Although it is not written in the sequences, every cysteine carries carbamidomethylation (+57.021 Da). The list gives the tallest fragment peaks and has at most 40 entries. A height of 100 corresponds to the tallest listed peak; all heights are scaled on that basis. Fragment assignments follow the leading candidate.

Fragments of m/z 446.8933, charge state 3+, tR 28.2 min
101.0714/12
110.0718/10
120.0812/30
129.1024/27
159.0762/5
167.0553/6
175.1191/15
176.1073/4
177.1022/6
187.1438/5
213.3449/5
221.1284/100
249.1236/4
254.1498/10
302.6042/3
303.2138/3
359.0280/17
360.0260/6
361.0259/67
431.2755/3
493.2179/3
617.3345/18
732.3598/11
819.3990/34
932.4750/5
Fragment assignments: {"y1 +R": 175.1191, "y2 +K": 303.2138, "y3 +Q": 431.2755, "y5 +GE": 617.3345, "y6 +D": 732.3598, "y7 +S": 819.3990, "y8 +L": 932.4750, "b2 +TF": 249.1236, "a2": 221.1284, "internal-GT": 159.0762, "imm(Q)": 101.0714, "imm(F)": 120.0812}
Peptide matches:
1. TFGTLSDGEQKR (0.99)
Mods: none | Monoisotopic mass: 1337.6575 Da | Error: +0.4 ppm | Share of listed intensity explained: 59% | Backbone bonds with an ion: 8 of 11 | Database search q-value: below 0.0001 | Precursor neutral mass: 1337.658 Da

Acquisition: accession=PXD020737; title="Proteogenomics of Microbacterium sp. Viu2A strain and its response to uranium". The sample was sourced from Microbacterium sp. Proteolysis was carried out with trypsin. Instrument used: Q Exactive HF.